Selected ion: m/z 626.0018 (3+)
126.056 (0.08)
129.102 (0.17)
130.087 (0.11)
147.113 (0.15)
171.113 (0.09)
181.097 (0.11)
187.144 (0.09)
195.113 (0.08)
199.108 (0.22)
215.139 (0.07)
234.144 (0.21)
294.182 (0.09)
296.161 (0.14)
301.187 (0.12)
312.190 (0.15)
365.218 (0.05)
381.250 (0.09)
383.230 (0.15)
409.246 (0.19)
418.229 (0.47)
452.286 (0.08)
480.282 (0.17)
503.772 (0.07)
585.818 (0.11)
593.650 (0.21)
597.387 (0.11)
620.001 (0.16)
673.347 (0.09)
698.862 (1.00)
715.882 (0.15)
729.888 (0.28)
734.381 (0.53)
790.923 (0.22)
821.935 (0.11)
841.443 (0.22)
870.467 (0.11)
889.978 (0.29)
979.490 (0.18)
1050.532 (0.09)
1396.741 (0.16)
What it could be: {"PPTIAPEGSRPQGGLPSSK": 0.99}
PTMs: none; Calculated monoisotopic mass: 1874.9850 Da; Intensity explained: 87%; Bonds covered: 11 of 18; Protein match: Probable helicase senataxin (SETX, Q7Z333); Measured neutral mass: 1874.984 Da; Order taken from the database: P6-E7, G8-R10, P11-G14, P16-S17
Fragment ions: y1-H2O at 129.102; y1-NH3 at 130.087; y1 at 147.113; internal GL at 171.113; internal PT-H2O at 181.097; internal TI-CO at 187.144; b2 at 195.113; internal PT at 199.108; internal TI at 215.139; y2 at 234.144; internal PTI-H2O at 294.182; b3 at 296.161; internal PTI at 312.190; a4 at 381.250; internal PTIA at 383.230; b4 at 409.246; y4 at 418.229; a5 at 452.286; b5 at 480.282; b10²⁺ at 503.772; y12²⁺ at 585.818; y18³⁺ at 593.650; prec-H2O³⁺ at 620.001; b14²⁺ at 673.347; y14²⁺ at 698.862; b15²⁺ at 729.888; y15²⁺ at 734.381; y16²⁺ at 790.923; b17²⁺ at 821.935; y17²⁺ at 841.443; y9 at 870.467; y18²⁺ at 889.978

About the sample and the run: Derived from Homo sapiens. The spectra were recorded with HCD fragmentation.